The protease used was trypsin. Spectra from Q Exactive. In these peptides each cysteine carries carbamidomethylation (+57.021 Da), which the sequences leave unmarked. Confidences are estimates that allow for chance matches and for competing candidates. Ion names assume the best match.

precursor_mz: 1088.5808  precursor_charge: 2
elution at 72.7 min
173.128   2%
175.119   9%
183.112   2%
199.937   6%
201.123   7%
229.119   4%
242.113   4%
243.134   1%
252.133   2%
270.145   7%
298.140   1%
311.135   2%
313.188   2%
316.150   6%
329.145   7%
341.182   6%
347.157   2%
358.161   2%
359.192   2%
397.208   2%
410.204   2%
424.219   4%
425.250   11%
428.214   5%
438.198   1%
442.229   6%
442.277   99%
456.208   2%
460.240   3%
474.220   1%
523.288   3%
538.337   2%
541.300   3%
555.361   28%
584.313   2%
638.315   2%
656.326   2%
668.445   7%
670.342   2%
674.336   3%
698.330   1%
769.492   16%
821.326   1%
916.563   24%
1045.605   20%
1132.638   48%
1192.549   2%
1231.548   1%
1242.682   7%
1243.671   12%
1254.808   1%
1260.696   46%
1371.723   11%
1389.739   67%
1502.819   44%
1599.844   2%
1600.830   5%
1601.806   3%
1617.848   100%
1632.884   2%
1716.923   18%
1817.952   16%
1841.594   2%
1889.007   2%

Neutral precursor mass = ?
In daltons, 2175.147, from (m/z − 1.00728) × 2.

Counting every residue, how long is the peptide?
It contains 20 residues.

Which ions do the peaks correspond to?
175.119 y1 +R | 442.277 y4 +PGI | 555.361 y5 +L | 668.445 y6 +L | 769.492 y7 +T | 916.563 y8 +F | 1045.605 y9 +E | 1132.638 y10 +S | 1260.696 y11 +Q | 1389.739 y12 +E | 1502.819 y13 +L | 1617.848 y14 +D | 1716.923 y15 +V | 1817.952 y16 +T | 1889.007 y17 +A | 201.123 b2 +LS | 359.192 b4 +SA | 460.240 b5 +T | 674.336 b7 +VD | 425.250 y4-NH3 | 538.337 y5-NH3 | 1242.682 y11-H2O | 1243.671 y11-NH3 | 1371.723 y12-H2O | 1599.844 y14-H2O | 1600.830 y14-NH3 | 183.112 b2-H2O | 270.145 b3-H2O | 341.182 b4-H2O | 442.229 b5-H2O | 541.300 b6-H2O | 656.326 b7-H2O | 173.128 a2 | 229.119 int DL | 243.134 int LE | 298.140 int TVD-H2O | 316.150 int TVD | 347.157 int SSAT | 358.161 int DLE

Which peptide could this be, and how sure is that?
LSSATVDLEQSEFTLLPGIR
Est. probability: 99%
Could also be: nothing close

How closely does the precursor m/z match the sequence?
The mass error is +2.2 ppm, as the calculated m/z is 1088.5784.